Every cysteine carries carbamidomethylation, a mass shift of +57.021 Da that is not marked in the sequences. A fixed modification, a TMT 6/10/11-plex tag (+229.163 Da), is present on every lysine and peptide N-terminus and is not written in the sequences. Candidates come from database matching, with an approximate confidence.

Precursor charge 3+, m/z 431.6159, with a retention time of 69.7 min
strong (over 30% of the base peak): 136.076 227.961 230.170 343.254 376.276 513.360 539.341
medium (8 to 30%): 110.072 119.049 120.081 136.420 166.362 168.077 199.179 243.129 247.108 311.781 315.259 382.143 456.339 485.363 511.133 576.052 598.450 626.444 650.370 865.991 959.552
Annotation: 376.276 y1; 539.341 y2; 343.254 b1; 456.339 b2; 513.360 b3; 626.444 b4; 650.370 y3-17; 315.259 a1; 485.363 a3; 598.450 a4; 136.076 immonium Y; 230.170 intact tag
Proposed sequence: IIGLQYK
Estimated confidence: confident, 99%
Mods: only the fixed ones
Explained intensity: 66%
Cleavages seen: 6 of 6
Protein match: DNA topoisomerase 2 (Top2, P15348)
Residues: 493-499
Organism: Drosophila melanogaster
Neutral mass: 1291.826 Da

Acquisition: The sample comes from Drosophila melanogaster. Sample details: material: embryos; time: 18-24 h after egg laying; extract: anti-HA immunoprecipitation; mixed conditions: BRWD3-HA IP and Oregon-R control IP, 3 replicates each. Enzyme: trypsin. Instrument used: Orbitrap Fusion. Fragmentation used: HCD.